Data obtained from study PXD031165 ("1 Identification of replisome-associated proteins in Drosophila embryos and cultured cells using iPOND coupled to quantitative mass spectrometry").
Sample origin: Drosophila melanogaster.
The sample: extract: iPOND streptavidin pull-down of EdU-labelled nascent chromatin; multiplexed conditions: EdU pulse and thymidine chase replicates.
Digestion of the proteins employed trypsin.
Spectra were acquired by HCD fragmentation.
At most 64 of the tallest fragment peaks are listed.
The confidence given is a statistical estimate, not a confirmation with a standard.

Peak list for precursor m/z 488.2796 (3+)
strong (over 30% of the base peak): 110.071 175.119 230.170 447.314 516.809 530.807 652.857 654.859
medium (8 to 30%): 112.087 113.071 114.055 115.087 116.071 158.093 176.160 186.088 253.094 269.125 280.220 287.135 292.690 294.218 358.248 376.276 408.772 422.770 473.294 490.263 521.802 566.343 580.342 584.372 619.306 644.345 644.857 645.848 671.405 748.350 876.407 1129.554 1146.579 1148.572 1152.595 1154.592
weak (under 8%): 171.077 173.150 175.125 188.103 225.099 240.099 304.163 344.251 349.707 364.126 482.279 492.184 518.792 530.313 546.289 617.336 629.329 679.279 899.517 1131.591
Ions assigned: 112.087 -> immonium R-NH3 | 158.093 -> y1-NH3 | 175.119 -> y1 | 230.170 -> whole tag | 287.135 -> y2-NH3 | 294.218 -> b1++ | 304.163 -> y2 | 358.248 -> b2++ | 422.770 -> b3++ | 482.279 -> parent-H2O+++ | 490.263 -> y4 | 521.802 -> b5-H2O++ | 530.807 -> b5++ | 580.342 -> b6++ | 619.306 -> y5 | 644.857 -> b7++ | 748.350 -> y6 | 876.407 -> y7
Top candidate: [TMT6plex]-K[TMT6plex]QEESVQ[Deamidated]R - near certain, 99%
PTMs: a TMT 6/10/11-plex tag on the N-terminus, a TMT 6/10/11-plex tag on K1 and deamidation on Q7 | Molecular formula: C56[13C]8H109N15[15N]2O21 | Precursor error: -1.6 ppm | Cleavages seen: 7 of 7 | Protein: ATPase family AAA domain-containing protein 3A homolog (bor, Q9VEX6) | Species: Drosophila melanogaster | Neutral mass: 1461.817 Da